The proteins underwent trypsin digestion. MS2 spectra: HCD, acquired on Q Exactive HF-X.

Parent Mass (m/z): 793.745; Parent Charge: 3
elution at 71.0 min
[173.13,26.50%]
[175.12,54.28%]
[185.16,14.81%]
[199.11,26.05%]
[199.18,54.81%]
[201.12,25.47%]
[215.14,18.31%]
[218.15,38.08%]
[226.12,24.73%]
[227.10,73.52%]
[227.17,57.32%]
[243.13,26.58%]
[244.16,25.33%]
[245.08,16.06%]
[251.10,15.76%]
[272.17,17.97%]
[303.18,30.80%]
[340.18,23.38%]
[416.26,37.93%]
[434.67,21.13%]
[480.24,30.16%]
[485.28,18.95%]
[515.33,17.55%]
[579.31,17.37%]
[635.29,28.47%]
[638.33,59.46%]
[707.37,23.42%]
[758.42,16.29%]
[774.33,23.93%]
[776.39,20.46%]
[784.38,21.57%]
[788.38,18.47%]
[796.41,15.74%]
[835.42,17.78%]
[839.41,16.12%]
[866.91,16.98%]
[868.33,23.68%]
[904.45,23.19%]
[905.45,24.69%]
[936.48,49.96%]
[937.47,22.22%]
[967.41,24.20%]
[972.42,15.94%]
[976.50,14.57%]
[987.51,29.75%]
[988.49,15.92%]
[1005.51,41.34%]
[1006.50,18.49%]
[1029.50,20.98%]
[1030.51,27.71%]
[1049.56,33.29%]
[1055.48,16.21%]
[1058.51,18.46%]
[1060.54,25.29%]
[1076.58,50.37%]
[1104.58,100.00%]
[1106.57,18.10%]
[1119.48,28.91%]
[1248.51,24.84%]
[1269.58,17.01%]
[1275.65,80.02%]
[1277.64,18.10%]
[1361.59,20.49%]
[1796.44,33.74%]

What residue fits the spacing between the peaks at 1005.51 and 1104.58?
Between the peaks lies a gap of 99.07, matching valine (V), for which the residue mass is 99.07.

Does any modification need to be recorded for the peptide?
No, there is none to report.

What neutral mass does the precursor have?
2378.213 Da, from (m/z − 1.00728) × 3.

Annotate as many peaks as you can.
218.15 = y2 +AK, 480.24 = y4 +FD, 579.31 = y5 +V, 707.37 = y6 +Q, 835.42 = y7 +Q, 936.48 = y8 +T, 1049.56 = y9 +L, 1275.65 = y11 +PE, 638.33 = y11 2+, 1005.51 = b9, 1104.58 = b10 +V, 201.12 = y2-NH3, 987.51 = b9-H2O, 988.49 = b9-NH3, 1076.58 = a10, 340.18 = internal PEL

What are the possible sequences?
* GSQQYRALTVPELTQQVFDAK	very strong

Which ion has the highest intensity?
m/z 1104.58 = b10; the first 10 residues (GSQQYRALTV), charge 1+.

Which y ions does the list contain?
y2, y4, y5, y6, y7, y8, y9 and y11.